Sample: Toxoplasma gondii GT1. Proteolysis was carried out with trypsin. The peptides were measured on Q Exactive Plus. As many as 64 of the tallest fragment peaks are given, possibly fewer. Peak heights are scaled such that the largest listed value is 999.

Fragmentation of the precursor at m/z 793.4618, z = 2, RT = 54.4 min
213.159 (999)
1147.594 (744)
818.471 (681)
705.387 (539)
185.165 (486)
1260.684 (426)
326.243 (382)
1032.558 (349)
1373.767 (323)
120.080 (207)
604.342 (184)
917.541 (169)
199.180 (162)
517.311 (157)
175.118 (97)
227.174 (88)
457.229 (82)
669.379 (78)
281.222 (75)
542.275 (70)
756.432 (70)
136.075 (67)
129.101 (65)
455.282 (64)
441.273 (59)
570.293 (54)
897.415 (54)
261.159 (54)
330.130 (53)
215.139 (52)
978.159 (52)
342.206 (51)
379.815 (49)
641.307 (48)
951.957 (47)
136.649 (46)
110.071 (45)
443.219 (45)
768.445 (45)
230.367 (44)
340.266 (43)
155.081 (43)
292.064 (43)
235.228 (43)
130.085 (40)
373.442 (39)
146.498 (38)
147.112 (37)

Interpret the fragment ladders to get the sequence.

The precursor's neutral mass is 1584.909 Da, given m/z 793.4618 and charge 2+.

y-ion series, C-terminus onward, starting at 19.018 (water plus a proton):
y1 175.118: +156.100 = R
y(n) 517.311: +342.193 = a gap (could be R + W, in either order)
y(n) 604.342: +87.031 = S
y(n) 705.387: +101.045 = T
y(n) 818.471: +113.084 = L/I
y(n) 917.541: +99.070 = V
y(n) 1032.558: +115.017 = D
y(n) 1147.594: +115.036 = D
y(n) 1260.684: +113.090 = L/I
y(n) 1373.767: +113.083 = L/I
Subtract the last y ion from the whole peptide (MH+): 212.15 = a gap (could be L/I + V, in either order)

Starting from a proton (1.007), the b series reads from the N-terminus:
b2 213.159: +212.152 = a gap (could be L/I + V, in either order)
b3 326.243: +113.084 = L/I
b(n) 669.379: +343.136 = a stretch that the mass alone does not identify
b(n) 768.445: +99.066 = V

From these steps alone: <212.152>LLDDVLTS<342.193>R. L is written for L/I.

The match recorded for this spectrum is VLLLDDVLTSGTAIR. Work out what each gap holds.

VL weighs 212.152, for the gap of 212.152.
GTAI weighs 342.190, for the gap of 342.193.
Calculated mass 1584.909 Da; observed 1584.909 Da.

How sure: 99%
Assignments: y1 at 175.118; y5 at 517.311; y6 at 604.342; y7 at 705.387; y8 at 818.471; y9 at 917.541; y10 at 1032.558; y11 at 1147.594; y12 at 1260.684; y13 at 1373.767; b2 at 213.159; b3 at 326.243; b6 at 669.379; b7 at 768.445; a2 at 185.165; LL-CO internal at 199.180; LT internal at 215.139; LL internal at 227.174; DDV internal at 330.130; LLLD internal at 455.282; LLDD internal at 457.229